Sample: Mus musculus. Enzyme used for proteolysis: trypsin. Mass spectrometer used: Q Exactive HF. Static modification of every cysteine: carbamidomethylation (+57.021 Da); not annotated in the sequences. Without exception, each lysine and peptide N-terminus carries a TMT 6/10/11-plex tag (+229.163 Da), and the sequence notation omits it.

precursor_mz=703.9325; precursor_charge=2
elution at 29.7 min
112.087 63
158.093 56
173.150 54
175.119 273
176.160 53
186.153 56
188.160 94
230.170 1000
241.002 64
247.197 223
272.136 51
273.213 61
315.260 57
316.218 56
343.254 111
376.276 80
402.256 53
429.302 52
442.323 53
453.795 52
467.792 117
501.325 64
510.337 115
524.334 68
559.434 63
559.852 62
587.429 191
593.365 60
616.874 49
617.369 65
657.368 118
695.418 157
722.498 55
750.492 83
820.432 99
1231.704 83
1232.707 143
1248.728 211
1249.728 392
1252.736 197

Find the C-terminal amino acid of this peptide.
R (arginine).

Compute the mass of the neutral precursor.
A neutral mass of 1405.850 Da follows from (m/z − 1.00728) × 2.

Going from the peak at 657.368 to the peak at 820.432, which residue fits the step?
The distance between the peaks is 163.064, which fits the residue mass of tyrosine (Y), 163.063.

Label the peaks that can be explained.
y1 175.119, y6 657.368, y7 820.432, b1 587.429, b2 750.492, b4(2+) 467.792, b5(2+) 524.334, b6(2+) 559.852, b7(2+) 616.874, y1-NH3 158.093, y2-NH3 272.136, a1 559.434, a2 722.498, prec-NH3(2+) 695.418, immonium R-NH3 112.087, intact tag 230.170

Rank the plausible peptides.
  KYPSLANR, confident, 99%

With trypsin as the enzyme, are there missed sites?
Cleavage was missed after K1, for a total of 1.

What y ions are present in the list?
y1, y6 and y7.